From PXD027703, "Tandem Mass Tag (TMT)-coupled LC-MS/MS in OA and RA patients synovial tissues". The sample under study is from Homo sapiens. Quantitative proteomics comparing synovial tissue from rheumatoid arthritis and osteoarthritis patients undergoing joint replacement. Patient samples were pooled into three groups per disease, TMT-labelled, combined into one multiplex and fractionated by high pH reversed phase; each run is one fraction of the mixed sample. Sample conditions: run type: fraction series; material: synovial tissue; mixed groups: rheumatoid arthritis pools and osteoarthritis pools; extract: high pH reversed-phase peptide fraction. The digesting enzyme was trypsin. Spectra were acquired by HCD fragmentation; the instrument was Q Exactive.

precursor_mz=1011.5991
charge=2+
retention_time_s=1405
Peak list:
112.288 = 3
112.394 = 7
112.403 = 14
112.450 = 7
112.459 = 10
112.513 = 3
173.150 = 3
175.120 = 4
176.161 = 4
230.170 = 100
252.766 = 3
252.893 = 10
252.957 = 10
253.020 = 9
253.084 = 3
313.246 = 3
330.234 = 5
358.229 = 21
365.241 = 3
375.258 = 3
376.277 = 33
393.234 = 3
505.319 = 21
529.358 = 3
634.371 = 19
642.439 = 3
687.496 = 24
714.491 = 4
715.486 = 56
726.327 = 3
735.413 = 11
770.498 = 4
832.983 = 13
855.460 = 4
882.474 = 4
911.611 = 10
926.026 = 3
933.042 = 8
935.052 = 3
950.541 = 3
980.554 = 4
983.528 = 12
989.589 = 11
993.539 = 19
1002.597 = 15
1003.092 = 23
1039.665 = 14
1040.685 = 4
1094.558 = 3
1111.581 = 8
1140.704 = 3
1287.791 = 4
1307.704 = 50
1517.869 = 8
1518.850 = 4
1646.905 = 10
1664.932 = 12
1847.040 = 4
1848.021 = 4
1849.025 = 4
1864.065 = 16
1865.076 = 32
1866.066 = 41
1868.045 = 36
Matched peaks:
- intact tag, 230.17
- b2, 715.49
- y9, 1307.70
- y1, 376.28
- a2, 687.50
- precursor-NH3²⁺, 1003.09
- b1, 358.23
- y2, 505.32
- y3, 634.37
- precursor-H2O²⁺, 1002.60
- b5, 1039.67
- y10²⁺, 832.98
- y10, 1664.93
- y6, 983.53
- y4, 735.41
- b10, 1646.91
- b4, 911.61
- y7, 1111.58
- b9, 1517.87
- a1, 330.23
- b7, 1287.79
- y5, 882.47
- y7-NH3, 1094.56
- b6, 1140.70
Candidate: [TMT6plex]-QK[TMT6plex]PVQTFTEEK[TMT6plex] - high
Mods: a TMT 6/10/11-plex tag on the N-terminus, a TMT 6/10/11-plex tag on K2 and a TMT 6/10/11-plex tag on K11; Molecular formula: C83[13C]12H155N18[15N]3O26; Precursor error: +3.5 ppm; Matched intensity: 60%; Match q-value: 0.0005; Protein match: Tropomodulin-3 (TMOD3, Q9NYL9); Residues: 102-112; Taxon: Homo sapiens; Order taken from the database: P3-V4